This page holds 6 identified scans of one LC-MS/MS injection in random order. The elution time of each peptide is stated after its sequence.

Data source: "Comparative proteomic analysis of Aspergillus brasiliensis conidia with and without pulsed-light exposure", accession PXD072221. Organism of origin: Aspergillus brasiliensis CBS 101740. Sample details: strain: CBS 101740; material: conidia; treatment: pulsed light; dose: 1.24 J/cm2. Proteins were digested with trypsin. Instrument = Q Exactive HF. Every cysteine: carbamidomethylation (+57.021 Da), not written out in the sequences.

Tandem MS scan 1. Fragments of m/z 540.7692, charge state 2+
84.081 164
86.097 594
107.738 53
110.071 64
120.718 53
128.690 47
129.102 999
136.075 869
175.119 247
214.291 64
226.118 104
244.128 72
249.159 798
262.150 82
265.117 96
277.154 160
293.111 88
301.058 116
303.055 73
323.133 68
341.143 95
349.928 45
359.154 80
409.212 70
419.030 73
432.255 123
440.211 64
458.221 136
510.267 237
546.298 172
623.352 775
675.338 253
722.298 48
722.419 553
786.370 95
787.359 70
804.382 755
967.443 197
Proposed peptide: LYEENGISR
How sure: confident
Matched peaks:
175.12 y(1) +R
262.15 y(2) +S
432.26 y(4) +GI
546.30 y(5) +N
675.34 y(6) +E
804.38 y(7) +E
967.44 y(8) +Y
277.15 b(2) +LY
786.37 y(7)-H2O
787.36 y(7)-NH3
249.16 a(2)
265.12 internal YE-CO
293.11 internal YE
86.10 L/I immonium
136.08 Y immonium
Another precursor seems to contribute: DDKVITAYR/2 at m/z 540.79, with b(3) 359.15, b(4) 458.22, y(4) 510.27, y(5) 623.35, y(6) 722.42
tR = 20.8 min

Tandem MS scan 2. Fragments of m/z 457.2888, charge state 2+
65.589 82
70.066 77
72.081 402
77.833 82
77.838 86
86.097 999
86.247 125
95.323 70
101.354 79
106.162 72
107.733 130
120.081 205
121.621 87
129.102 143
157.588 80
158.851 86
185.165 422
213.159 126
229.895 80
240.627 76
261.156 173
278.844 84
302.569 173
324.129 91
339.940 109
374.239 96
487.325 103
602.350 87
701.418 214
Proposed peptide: VIVDLLGGK
How sure: confident
Matched peaks:
261.16 y(3) +GGK
374.24 y(4) +L
487.33 y(5) +L
602.35 y(6) +D
701.42 y(7) +V
213.16 b(2) +VI
129.10 y(1)-H2O
185.17 a(2)
72.08 V immonium
86.10 L/I immonium
tR = 55.4 min

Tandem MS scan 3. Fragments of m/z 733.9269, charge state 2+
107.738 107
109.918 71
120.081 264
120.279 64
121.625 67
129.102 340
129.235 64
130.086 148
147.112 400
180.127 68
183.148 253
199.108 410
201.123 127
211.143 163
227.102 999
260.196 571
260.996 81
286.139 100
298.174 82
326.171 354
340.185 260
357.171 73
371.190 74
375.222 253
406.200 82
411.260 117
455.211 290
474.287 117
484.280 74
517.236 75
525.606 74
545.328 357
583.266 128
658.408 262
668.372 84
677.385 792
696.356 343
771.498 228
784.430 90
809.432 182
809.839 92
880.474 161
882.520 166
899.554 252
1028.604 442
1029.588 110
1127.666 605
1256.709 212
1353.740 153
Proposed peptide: IPEVEQLLAVDLK
How sure: confident
Matched peaks:
147.11 y(1) +K
260.20 y(2) +L
375.22 y(3) +D
474.29 y(4) +V
545.33 y(5) +A
658.41 y(6) +L
771.50 y(7) +L
899.55 y(8) +Q
1028.60 y(9) +E
1127.67 y(10) +V
1256.71 y(11) +E
677.39 y(12)++ +P
211.14 b(2) +IP
340.19 b(3) +E
696.36 b(6) +VEQ
809.43 b(7) +L
129.10 y(1)-H2O
130.09 y(1)-NH3
882.52 y(8)-NH3
668.37 y(12)-H2O++
183.15 a(2)
199.11 internal PE-CO
227.10 internal PE
286.14 internal AVD
326.17 internal PEV
371.19 internal EQL
455.21 internal PEVE
tR = 80.8 min

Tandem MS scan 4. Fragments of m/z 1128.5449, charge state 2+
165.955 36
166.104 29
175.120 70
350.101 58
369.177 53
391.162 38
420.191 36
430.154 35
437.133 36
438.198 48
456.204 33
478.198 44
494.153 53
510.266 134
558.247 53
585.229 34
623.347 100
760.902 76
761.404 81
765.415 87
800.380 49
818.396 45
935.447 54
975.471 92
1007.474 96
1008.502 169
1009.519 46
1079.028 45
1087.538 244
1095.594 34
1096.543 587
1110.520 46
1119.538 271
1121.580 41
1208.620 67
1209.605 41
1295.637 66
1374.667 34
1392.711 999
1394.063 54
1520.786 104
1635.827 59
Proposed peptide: EIGSSM[Oxidation]DKPSSINEAAITSFR
How sure: confident
Matched peaks:
175.12 y(1) +R
510.27 y(4) +TSF
623.35 y(5) +I
765.42 y(7) +AA
1008.50 y(9) +NE
1121.58 y(10) +I
1208.62 y(11) +S
1295.64 y(12) +S
1392.71 y(13) +P
1520.79 y(14) +K
760.90 y(14)++
1635.83 y(15) +D
935.45 y(17)++ +SM[Oxidation]
1007.47 y(19)++ +GS
1374.67 y(13)-H2O
975.47 y(19)-CH4SO++
369.18 b(4)-H2O
456.20 b(5)-H2O
1096.54 parent-CH4SO++
1119.54 parent-H2O++
350.10 internal SM[Oxidation]D
391.16 internal M[Oxidation]DK
437.13 internal SSM[Oxidation]D
761.40 y(14)++ iso1
tR = 47.1 min

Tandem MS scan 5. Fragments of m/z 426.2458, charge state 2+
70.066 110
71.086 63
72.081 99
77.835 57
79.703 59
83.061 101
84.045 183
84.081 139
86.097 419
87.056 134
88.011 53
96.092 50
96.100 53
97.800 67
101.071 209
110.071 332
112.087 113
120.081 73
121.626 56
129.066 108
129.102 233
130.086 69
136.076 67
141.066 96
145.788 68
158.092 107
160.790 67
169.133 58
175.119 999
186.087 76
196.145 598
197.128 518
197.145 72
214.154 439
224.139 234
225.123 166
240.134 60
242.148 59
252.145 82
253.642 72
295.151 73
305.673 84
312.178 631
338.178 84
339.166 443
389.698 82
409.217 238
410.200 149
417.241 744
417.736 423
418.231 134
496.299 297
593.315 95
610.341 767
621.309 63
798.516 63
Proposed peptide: QLNAIHR
How sure: fairly confident
Matched peaks:
175.12 y(1) +R
312.18 y(2) +H
496.30 y(4) +AI
610.34 y(5) +N
305.67 y(5)++
242.15 b(2) +QL
158.09 y(1)-NH3
295.15 y(2)-NH3
593.32 y(5)-NH3
224.14 b(2)-H2O
225.12 b(2)-NH3
338.18 b(3)-H2O
339.17 b(3)-NH3
409.22 b(4)-H2O
410.20 b(4)-NH3
101.07 a(1)
214.15 a(2)
417.24 parent-H2O++
417.74 parent-NH3++
186.09 internal NA
84.05 Q-NH3 immonium
86.10 L/I immonium
87.06 N immonium
110.07 H immonium
112.09 R-NH3 immonium
tR = 7.5 min

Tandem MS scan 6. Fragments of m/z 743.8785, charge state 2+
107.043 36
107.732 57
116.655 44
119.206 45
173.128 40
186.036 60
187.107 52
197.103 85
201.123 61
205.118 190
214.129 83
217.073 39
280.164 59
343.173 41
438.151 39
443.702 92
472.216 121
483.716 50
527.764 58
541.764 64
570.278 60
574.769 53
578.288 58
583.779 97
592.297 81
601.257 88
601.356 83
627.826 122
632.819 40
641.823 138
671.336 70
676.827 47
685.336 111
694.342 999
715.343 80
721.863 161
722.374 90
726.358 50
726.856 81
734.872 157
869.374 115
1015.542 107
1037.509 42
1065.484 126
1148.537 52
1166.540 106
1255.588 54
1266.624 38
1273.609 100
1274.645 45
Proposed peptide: GREEEREPVTVSV
How sure: confident
Matched peaks:
205.12 y(2) +SV
601.36 y(6)
1015.54 y(9) +ERE
1273.61 y(11) +EE
214.13 b(2) +GR
343.17 b(3) +E
472.22 b(4) +E
601.26 b(5) +E
443.70 b(7)++ +RE
541.76 b(9)++ +PV
641.82 b(11)++ +TV
685.34 b(12)++ +S
187.11 y(2)-H2O
197.10 b(2)-NH3
869.37 b(7)-NH3
483.72 b(8)-NH3++
1065.48 b(9)-NH3
1166.54 b(10)-NH3
583.78 b(10)-NH3++
632.82 b(11)-H2O++
676.83 b(12)-NH3++
734.87 parent-H2O++
173.13 internal VT-CO
201.12 internal VT
tR = 25.7 min